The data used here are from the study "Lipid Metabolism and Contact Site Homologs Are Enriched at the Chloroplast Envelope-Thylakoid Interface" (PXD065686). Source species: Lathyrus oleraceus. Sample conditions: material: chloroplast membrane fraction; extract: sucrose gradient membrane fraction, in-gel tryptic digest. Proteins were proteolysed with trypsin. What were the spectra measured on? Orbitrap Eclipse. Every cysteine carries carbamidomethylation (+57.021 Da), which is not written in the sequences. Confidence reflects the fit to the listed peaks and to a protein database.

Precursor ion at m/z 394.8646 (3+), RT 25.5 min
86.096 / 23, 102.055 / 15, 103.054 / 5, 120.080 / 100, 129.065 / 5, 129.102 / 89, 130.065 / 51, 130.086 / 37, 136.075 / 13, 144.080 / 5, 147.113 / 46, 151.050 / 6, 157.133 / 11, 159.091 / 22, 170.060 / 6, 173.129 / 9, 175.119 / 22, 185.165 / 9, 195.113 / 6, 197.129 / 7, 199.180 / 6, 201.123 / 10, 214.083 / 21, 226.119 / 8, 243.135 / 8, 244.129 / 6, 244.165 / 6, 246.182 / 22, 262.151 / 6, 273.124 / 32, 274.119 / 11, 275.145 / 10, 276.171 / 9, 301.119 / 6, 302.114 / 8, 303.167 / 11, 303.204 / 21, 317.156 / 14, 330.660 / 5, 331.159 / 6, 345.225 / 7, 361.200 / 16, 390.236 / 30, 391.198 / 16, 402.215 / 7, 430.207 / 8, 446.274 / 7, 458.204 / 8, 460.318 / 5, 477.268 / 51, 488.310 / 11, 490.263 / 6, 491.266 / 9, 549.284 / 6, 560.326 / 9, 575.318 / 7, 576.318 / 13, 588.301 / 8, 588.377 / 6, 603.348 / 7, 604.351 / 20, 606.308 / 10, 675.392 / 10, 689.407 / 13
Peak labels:
- 102.055: immonium E
- 120.080: immonium F
- 129.102: y1-H2O
- 130.086: y1-NH3
- 147.113: y1
- 159.091: immonium W
- 226.119: internal-SGV-H2O
- 244.129: internal-SGV
- 246.182: y2
- 276.171: b2
- 303.204: y3
- 331.159: internal-SSGV
- 390.236: y4
- 391.198: b3
- 430.207: internal-KDW
- 477.268: y5
- 588.301: y6-H2O
- 606.308: y6
What it could be:
1. FKDWESSGVK, probability 0.99
Molecular formula: C54H79N13O17
Monoisotopic mass: 1181.5717 Da
Bond coverage: 8 of 9
From protein: FAD-binding FR-type domain-containing protein (KIW84_065957, A0A9D5AAH0)
Protein's organism: Pisum sativum
Measured neutral mass: 1181.572 Da